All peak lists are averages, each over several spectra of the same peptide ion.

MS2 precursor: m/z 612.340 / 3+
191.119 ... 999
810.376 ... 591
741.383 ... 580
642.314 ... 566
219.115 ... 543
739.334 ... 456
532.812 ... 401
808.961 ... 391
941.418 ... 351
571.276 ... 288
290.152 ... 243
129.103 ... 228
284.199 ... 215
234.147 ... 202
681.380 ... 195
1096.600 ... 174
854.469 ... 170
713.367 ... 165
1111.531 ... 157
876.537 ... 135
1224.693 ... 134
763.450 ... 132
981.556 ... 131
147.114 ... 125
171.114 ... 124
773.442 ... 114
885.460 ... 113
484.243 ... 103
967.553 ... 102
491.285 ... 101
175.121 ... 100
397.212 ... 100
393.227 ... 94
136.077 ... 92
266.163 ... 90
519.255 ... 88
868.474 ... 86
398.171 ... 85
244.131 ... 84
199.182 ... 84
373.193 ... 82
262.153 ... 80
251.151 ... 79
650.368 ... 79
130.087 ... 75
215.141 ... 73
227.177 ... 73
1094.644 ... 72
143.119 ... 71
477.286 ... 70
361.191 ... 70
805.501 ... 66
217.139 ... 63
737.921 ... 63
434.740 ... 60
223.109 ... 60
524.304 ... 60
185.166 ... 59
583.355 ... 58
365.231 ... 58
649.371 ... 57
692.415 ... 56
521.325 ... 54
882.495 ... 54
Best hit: AFAALHKELIVASSYSK
Match probability: 99%
Lower-ranked matches: none found
Chemical formula: C85H135N21O24 | Order not fixed by the main ion series: none
Fragment assignments:
y1-H2O: 129.103
y1-NH3: 130.087
Y immonium: 136.077
VA-CO internal: 143.119
y1: 147.114
VA internal: 171.114
a2: 191.119
LI-CO internal: 199.182
b2: 219.115
LI internal: 227.177
y2: 234.147
LH internal: 251.151
HK internal: 266.163
IVA internal: 284.199
b3: 290.152
b4: 361.191
AALH internal: 393.227
y3: 397.212
b8^2: 434.740
y4: 484.243
b9^2: 491.285
y5: 571.276
y6: 642.314
y12^2: 681.380
y13^2: 737.921
y7: 741.383
y14^2: 773.442
y15^2: 808.961
y8: 854.469
b8: 868.474
y16^2: 882.495
y9: 967.553
b9: 981.556
b10: 1094.644
y10: 1096.600
y11: 1224.693

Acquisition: Derived from Escherichia coli. Fragment ions were generated by HCD.